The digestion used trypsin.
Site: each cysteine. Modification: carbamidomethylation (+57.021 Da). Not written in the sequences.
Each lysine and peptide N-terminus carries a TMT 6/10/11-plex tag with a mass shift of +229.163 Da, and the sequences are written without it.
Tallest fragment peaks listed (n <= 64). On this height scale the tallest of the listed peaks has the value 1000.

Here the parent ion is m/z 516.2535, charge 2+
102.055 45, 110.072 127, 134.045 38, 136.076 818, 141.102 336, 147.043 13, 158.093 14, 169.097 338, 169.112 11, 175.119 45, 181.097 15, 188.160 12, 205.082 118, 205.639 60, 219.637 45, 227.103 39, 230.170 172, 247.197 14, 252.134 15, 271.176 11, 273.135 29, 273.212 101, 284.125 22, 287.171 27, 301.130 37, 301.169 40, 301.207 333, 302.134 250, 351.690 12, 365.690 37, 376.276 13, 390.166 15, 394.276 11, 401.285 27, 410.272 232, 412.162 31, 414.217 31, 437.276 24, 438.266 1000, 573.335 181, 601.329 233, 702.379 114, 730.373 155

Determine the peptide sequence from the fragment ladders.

The 2+ precursor at m/z 516.2535 corresponds to a neutral mass of 1030.492 Da.

The y series goes from the C-terminus, and its starting value is water plus a proton (19.018):
y1 134.045: +115.027 = D
y2 205.082: +71.037 = A
y3 302.134: +97.052 = P
The whole peptide (MH+) lies 729.37 above the last y ion, matching a gap (residues unknown)

We read the b series from the N-terminus, starting from a proton (1.007):
b1 301.207: +300.200 = A with the terminal +229.16
b2 438.266: +137.059 = H
b3 601.329: +163.063 = Y
b4 730.373: +129.044 = E
Delta (MH+ - H2O - last b): 283.12 = possibly P + W

The spectrum is assigned to AHYEPAD, calculated mass 1030.492 Da.

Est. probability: 98%
Peak identities:
ion	m/z
immonium E	102.06
immonium H	110.07
y1	134.05
immonium Y	136.08
internal PA-CO	141.10
internal PA	169.10
y2	205.08
internal EP	227.10
tag ion	230.17
internal HY-CO	273.14
a1	273.21
y3-H2O	284.13
internal HY	301.13
b1	301.21
y3	302.13
b4++	365.69
internal YEP	390.17
a2	410.27
b5++	414.22
b2	438.27
a3	573.34
b3	601.33
a4	702.38
b4	730.37